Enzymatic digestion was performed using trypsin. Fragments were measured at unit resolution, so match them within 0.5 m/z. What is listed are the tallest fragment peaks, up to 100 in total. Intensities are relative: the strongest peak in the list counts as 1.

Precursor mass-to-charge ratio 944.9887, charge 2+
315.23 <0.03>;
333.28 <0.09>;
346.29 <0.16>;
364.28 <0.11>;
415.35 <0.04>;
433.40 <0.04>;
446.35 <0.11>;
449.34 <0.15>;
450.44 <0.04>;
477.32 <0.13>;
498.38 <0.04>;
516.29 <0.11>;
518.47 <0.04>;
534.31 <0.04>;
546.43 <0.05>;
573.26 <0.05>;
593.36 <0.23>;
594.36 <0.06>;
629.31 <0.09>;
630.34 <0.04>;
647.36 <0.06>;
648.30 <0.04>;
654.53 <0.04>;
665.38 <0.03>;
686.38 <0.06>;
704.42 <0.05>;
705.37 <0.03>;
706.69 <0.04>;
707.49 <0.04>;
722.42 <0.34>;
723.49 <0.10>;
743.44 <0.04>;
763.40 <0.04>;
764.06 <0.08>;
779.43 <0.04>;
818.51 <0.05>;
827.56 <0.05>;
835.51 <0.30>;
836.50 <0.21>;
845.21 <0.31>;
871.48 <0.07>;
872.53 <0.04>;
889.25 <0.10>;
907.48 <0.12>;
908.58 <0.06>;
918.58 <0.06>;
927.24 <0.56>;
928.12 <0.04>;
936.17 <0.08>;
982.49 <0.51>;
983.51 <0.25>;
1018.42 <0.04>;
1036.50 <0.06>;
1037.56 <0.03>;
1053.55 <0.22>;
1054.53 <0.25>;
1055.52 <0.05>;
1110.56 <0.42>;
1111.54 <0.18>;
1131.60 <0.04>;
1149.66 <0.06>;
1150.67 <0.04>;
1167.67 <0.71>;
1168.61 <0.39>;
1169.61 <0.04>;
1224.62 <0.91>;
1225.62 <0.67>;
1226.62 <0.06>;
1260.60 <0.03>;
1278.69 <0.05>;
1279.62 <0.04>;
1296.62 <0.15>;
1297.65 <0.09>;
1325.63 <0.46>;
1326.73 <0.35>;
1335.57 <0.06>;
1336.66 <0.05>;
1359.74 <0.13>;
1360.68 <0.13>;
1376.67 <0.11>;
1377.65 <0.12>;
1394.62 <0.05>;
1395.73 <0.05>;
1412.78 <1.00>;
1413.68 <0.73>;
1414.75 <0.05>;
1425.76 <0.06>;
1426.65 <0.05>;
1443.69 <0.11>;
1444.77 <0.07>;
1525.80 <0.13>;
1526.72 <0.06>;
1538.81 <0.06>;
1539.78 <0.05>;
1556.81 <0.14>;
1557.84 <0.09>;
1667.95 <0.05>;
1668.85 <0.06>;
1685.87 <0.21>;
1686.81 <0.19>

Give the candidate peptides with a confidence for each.
ISYISTGGGAFLEFLEGK
ID confidence: confident

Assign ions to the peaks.
- y3-H2O, 315.23
- y3, 333.28
- b3-H2O, 346.29
- b3, 364.28
- y4, 446.35
- a4, 449.34
- b4, 477.32
- b5-H2O, 546.43
- y5, 593.36
- y5 M+1, 594.36
- b6-H2O, 647.36
- b6, 665.38
- y6 or b7, 722.42
- y15++, 763.40
- b8, 779.43
- y7, 835.51
- y16++, 845.21
- b10, 907.48
- b10 M+1, 908.58
- prec-H2O++, 936.17
- y8, 982.49
- y8 M+1, 983.51
- y9, 1053.55
- b11, 1054.53
- b11 M+1, 1055.52
- y10, 1110.56
- y10 M+1, 1111.54
- y11, 1167.67
- y11 M+1, 1168.61
- y12, 1224.62
- y12 M+1, 1225.62
- b13-H2O, 1278.69
- b13-H2O M+1, 1279.62
- b13, 1296.62
- b13 M+1, 1297.65
- y13, 1325.63
- y13 M+1, 1326.73
- y14-H2O, 1394.62
- y14, 1412.78
- y14 M+1, 1413.68
- b14-H2O, 1425.76
- b14-H2O M+1, 1426.65
- b14, 1443.69
- b14 M+1, 1444.77
- y15, 1525.80
- y15 M+1, 1526.72
- b15-H2O, 1538.81
- b15-H2O M+1, 1539.78
- b15, 1556.81
- b15 M+1, 1557.84
- b16-H2O, 1667.95
- b16, 1685.87
- b16 M+1, 1686.81

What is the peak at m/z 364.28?
m/z 364.28 is labelled b3, which refers to the first 3 residues (ISY), charge 1+.

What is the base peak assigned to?
m/z 1412.78: y14, the last 14 residues (STGGGAFLEFLEGK), charge 1+.

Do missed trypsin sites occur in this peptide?
No.